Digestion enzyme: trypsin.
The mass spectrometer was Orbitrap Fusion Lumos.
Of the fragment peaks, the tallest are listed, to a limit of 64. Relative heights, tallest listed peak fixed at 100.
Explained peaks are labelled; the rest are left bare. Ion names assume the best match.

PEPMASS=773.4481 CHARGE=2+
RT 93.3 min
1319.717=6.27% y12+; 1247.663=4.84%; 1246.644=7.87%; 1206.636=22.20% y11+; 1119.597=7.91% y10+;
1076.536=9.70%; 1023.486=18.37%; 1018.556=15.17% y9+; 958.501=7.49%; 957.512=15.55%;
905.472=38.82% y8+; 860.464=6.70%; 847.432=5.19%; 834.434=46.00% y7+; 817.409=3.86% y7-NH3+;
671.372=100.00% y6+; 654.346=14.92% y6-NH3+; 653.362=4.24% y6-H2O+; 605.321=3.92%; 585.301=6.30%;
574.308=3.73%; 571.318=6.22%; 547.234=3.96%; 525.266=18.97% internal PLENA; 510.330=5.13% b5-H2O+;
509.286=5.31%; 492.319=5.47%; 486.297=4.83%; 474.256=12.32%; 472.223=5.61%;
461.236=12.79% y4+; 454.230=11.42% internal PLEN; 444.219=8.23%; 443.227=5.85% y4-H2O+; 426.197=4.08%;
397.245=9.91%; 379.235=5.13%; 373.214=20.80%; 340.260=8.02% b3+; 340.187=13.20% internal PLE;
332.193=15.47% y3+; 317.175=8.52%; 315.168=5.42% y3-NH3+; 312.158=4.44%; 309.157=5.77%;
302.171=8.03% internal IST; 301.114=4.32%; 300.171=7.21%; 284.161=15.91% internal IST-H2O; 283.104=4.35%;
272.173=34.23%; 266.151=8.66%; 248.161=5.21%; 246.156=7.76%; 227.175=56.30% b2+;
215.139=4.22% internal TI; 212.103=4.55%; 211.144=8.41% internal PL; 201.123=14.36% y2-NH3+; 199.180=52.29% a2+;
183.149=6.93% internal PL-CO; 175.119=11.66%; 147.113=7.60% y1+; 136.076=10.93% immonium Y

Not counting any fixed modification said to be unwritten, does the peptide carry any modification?
None.

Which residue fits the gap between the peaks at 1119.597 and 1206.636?
The spacing of 87.039 matches serine (S), whose residue mass is 87.032.

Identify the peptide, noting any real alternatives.
LLISTIAYPLENAK
Match probability: 99%

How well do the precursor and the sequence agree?
Since the calculated m/z is 773.4480, the error works out to +0.2 ppm.

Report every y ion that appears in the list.
y1, y3, y4, y6, y7, y8, y9, y10, y11 and y12.

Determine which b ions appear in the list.
b2 and b3.